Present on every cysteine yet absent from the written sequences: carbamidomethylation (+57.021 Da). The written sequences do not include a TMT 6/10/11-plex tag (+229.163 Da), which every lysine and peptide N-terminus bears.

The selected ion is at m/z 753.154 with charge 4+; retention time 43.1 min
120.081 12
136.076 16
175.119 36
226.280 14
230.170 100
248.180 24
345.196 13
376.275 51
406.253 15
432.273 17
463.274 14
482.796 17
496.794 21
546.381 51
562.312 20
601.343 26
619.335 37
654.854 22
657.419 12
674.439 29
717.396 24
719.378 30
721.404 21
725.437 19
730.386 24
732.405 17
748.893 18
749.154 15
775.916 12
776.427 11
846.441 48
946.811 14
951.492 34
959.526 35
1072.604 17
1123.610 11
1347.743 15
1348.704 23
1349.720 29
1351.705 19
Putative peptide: KFEEMNAELEENKELAQNR, high, 99%
Elemental formula: C121[13C]12H216N31[15N]3O42S
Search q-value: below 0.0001
Source protein: E3 ubiquitin-protein ligase BRE1A (RNF20, Q5VTR2)
Protein positions: 324-342
Species: Homo sapiens
Order taken from the database: K1-E3, E10-K13, L15-N18
Fragment annotation: [(230.170, "tag ion"), (619.335, "b6++"), (175.119, "y1"), (719.378, "b8++"), (601.343, "y5"), (730.386, "y6"), (654.854, "b7++"), (496.794, "b4++"), (562.312, "b5++"), (748.893, "prec-NH3++++"), (432.273, "b3++"), (775.916, "b9++"), (120.081, "immonium F"), (1123.610, "b5")]

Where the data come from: The sample under study is from Homo sapiens. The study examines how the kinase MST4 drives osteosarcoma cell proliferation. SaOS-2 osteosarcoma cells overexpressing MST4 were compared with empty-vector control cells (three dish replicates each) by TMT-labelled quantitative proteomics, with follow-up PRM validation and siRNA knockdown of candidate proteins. Sample details: strain: SaOS-2; material: osteosarcoma cells; tmt mix: MST4 overexpression and empty vector control, three replicates each. Peptides were generated by digestion with trypsin. The instrument was Orbitrap Fusion, and the fragmentation method was HCD.